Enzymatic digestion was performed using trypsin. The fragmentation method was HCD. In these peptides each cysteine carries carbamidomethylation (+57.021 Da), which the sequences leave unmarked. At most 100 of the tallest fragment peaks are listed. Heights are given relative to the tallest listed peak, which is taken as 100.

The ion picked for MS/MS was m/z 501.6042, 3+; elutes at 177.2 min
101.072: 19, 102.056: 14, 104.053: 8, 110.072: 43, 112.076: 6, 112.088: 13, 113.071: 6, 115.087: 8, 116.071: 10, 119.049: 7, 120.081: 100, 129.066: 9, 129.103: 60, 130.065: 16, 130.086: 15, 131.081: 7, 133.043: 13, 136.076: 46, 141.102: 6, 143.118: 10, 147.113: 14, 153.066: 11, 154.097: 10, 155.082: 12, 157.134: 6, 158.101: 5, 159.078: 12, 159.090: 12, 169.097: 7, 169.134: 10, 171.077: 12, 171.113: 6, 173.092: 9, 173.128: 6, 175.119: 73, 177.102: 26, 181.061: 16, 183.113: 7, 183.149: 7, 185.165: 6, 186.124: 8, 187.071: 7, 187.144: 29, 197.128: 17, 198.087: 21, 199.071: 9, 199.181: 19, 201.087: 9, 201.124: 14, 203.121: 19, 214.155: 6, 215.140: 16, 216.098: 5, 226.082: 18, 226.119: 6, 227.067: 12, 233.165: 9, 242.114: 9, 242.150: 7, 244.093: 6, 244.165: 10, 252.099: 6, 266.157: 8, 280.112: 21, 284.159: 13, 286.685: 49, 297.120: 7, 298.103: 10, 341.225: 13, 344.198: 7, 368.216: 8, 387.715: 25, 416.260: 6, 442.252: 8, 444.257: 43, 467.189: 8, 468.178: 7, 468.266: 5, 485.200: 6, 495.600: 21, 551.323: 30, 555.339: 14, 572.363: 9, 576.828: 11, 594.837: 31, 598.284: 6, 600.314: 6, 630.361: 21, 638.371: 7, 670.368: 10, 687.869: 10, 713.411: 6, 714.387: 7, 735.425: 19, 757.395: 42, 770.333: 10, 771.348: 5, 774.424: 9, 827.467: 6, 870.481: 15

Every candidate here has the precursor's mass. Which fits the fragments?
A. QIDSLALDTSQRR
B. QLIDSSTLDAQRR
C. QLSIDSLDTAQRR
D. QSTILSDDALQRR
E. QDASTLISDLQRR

QDASTLISDLQRR, option E.

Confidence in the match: 0.99
Fragment assignments: y(1) 175.119; y(4)^2+ 286.685; y(7)^2+ 444.257; y(6)-NH3 757.395; y(10)^2+ 594.837; y(9)^2+ 551.323; y(6)^2+ 387.715; precursor-H2O^3+ 495.600; y(11)^2+ 630.361; a(1) 101.072; b(2)-H2O 226.082; y(7)-NH3 870.481; y(4)-NH3 555.339; imm R-NH3 112.088; b(2)-NH3 227.067; b(3)-NH3 298.103; y(12)^2+ 687.869; y(5)-NH3 670.368; y(4) 572.363; y(6) 774.424; y(3)-NH3 442.252; y(5)^2+ 344.198; b(3)-H2O 297.120; b(6)-H2O 598.284; b(2) 244.093; b(5)-H2O 485.200; a(2) 216.098